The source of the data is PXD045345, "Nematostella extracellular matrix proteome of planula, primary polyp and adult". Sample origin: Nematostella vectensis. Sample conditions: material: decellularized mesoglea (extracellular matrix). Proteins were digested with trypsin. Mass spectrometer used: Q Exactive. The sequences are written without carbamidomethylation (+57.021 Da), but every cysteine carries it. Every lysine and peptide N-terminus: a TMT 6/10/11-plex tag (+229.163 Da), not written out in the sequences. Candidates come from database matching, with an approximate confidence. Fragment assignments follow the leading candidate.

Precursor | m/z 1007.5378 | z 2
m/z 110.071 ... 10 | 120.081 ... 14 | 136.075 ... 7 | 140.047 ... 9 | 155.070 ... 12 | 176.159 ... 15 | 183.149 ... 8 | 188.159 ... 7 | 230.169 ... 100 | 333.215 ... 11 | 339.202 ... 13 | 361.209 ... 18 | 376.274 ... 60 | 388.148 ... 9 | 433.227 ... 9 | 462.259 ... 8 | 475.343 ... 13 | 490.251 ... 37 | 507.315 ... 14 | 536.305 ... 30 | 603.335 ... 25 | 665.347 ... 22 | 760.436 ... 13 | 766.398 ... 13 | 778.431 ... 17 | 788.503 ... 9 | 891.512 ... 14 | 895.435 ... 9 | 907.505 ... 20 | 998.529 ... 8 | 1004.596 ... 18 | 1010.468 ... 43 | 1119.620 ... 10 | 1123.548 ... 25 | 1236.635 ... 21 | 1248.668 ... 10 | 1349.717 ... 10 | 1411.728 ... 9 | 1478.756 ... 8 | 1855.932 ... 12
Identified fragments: y1 +K 376.274 | y2 +C 536.305 | y3 +E 665.347 | y4 +L 778.431 | y5 +L 891.512 | y6 +L 1004.596 | y7 +D 1119.620 | y8 +E 1248.668 | y9 +Y 1411.728 | b1 +M 361.209 | b2 +E 490.251 | b3 +L 603.335 | b4 +Y 766.398 | b5 +E 895.435 | b6 +D 1010.468 | b7 +L 1123.548 | b8 +L 1236.635 | b9 +L 1349.717 | b10 +E 1478.756 | a1 333.215 | a2 462.259 | prec-18^2 998.529 | imm(Y) 136.075 | tag ion 230.169
Shortlist:
- MELYEDLLLECK | 0.99
Modified residues: only the fixed ones
Molecular formula: C84[13C]8H150N16[15N]2O27S2
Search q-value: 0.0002
Protein's organism: Nematostella vectensis
Precursor neutral mass: 2013.061 Da
Order not shown by the fragments: none